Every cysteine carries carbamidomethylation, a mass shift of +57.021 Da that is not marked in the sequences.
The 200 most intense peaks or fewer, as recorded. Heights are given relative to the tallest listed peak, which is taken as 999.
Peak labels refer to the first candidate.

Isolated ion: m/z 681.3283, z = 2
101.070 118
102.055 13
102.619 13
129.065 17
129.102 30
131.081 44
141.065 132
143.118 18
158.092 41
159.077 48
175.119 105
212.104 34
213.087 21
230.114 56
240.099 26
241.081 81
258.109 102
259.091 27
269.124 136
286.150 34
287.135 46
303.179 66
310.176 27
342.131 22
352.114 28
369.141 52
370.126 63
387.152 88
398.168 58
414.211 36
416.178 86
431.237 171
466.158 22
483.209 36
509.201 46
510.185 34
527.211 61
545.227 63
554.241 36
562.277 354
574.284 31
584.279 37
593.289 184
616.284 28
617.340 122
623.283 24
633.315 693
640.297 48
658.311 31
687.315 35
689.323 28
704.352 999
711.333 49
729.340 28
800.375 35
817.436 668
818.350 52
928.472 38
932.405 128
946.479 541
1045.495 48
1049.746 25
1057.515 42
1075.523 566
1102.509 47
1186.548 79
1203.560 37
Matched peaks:
175.119  y1 +R
303.179  y2 +Q
431.237  y3 +Q
562.277  y4 +M
633.315  y5 +A
704.352  y6 +A
817.436  y7 +L
946.479  y8 +E
1075.523  y9 +E
159.077  b2 +GT
287.135  b3 +Q
416.178  b4 +E
658.311  b6 +EL
729.340  b7 +A
800.375  b8 +A
158.092  y1-NH3
286.150  y2-NH3
414.211  y3-NH3
616.284  y5-NH3
928.472  y8-H2O
1057.515  y9-H2O
1186.548  y10-NH3
593.289  y10-H2O++
141.065  b2-H2O
269.124  b3-H2O
398.168  b4-H2O
527.211  b5-H2O
640.297  b6-H2O
711.333  b7-H2O
131.081  a2
212.104  int TQ-H2O
230.114  int TQ
240.099  int QE-H2O
241.081  int EE-H2O
258.109  int QE
259.091  int EE
369.141  int QEE-H2O
387.152  int QEE
101.070  immonium Q
102.055  immonium E
Interpretation: GTQEELAAMQQR
Est. probability: 99%
Close rivals: none
Formula: C54H92N18O21S | Monoisotopic mass: 1360.6405 Da | Mass error: +1.1 ppm | Matched intensity: 85% | Bond coverage: 10 of 11 | Protein match: Inner membrane complex protein IMC2A (IMC2A, S8G6H2) | Protein's organism: Toxoplasma gondii | Measured neutral mass: 1360.642 Da | Stretches of unproven order: G1-T2

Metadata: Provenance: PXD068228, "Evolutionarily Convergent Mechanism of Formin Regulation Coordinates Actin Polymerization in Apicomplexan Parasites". Taxonomy: Toxoplasma gondii ME49. Digestion: trypsin. Recorded on Orbitrap Eclipse.